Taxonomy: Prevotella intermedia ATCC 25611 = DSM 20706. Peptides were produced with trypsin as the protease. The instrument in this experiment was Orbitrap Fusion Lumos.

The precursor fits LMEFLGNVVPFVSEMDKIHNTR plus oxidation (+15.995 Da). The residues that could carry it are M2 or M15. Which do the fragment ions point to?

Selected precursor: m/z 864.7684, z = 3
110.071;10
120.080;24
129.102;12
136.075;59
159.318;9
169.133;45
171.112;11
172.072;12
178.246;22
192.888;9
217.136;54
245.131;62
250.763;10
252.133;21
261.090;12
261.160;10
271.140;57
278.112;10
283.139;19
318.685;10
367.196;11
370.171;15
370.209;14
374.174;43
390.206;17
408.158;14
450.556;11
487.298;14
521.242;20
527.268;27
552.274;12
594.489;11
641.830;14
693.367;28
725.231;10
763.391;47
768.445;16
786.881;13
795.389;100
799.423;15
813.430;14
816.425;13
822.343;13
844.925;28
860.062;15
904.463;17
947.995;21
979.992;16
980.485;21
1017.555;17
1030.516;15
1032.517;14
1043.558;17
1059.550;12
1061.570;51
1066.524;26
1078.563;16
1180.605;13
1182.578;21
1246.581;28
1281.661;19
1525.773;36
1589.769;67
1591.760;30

M15 fits b2 at 245.131, y13++ at 795.389 and y13 at 1589.769; the alternative, M2, fails to. Modification site M15, peptide LMEFLGNVVPFVSEM(ox)DKIHNTR.

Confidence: 0.99
Identified fragments:
  795.39 y13++
  1589.77 y13
  245.13 b2
  271.14 int(GNV)
  217.14 a2
  763.39 y13-CH4SO++
  374.17 b3
  1525.77 y13-CH4SO
  844.93 y14++
  1246.58 y10
  527.27 y4
  120.08 imm F
  1182.58 y10-CH4SO
  948.00 y17-CH4SO++
  521.24 b4
  1281.66 y11-CH4SO
  390.21 y3
  904.46 b8
  979.99 y17++
  768.45 y6
  1030.52 y8
  370.21 int(GNVV)
  408.16 int(MEF)
  786.88 y13-NH3++
  110.07 imm H